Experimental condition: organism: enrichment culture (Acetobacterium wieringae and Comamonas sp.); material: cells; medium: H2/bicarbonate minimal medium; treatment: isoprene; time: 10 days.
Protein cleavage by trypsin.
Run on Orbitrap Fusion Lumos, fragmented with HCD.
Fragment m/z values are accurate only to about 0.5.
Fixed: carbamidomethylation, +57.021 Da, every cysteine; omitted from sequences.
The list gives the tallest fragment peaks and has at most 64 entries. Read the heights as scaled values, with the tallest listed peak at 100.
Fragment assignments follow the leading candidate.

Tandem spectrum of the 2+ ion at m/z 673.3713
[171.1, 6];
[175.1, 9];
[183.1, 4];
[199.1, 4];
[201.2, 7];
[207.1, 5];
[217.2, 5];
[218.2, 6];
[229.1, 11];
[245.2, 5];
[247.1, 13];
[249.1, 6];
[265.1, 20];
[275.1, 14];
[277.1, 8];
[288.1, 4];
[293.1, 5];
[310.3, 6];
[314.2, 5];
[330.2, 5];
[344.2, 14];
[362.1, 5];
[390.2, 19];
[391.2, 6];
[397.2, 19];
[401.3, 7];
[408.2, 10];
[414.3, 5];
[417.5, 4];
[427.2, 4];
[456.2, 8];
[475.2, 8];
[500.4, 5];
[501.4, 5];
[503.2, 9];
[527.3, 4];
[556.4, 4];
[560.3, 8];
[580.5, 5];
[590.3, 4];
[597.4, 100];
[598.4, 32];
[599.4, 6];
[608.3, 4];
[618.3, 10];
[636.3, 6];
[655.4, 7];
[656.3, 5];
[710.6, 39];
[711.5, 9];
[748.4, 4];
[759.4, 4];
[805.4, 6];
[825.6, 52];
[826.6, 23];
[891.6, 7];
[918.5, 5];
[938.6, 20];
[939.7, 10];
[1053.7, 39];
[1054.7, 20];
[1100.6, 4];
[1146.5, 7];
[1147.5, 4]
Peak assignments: 175.1 -> y1 +R, 288.1 -> y2 +I, 401.3 -> y3 +L, 500.4 -> y4 +V, 597.4 -> y5 +P, 710.6 -> y6 +I, 825.6 -> y7 +D, 938.6 -> y8 +L, 1053.7 -> y9 +D, 293.1 -> b2 +EY, 408.2 -> b3 +D, 636.3 -> b5 +LD, 580.5 -> y5-NH3, 275.1 -> b2-H2O, 390.2 -> b3-H2O, 503.2 -> b4-H2O, 618.3 -> b5-H2O, 265.1 -> a2, 608.3 -> a5, 598.4 -> y5 isotope, 711.5 -> y6 isotope, 826.6 -> y7 isotope, 939.7 -> y8 isotope, 1054.7 -> y9 isotope
Assignment: EYDLDIPVLIR
Confidence: 0.99
Modifications: none
Formula: C62H100N14O19
Mass error: -0.6 ppm
Explained intensity: 65%
Observed mass: 1344.728 Da
Residues whose order the peaks leave open: E1-Y2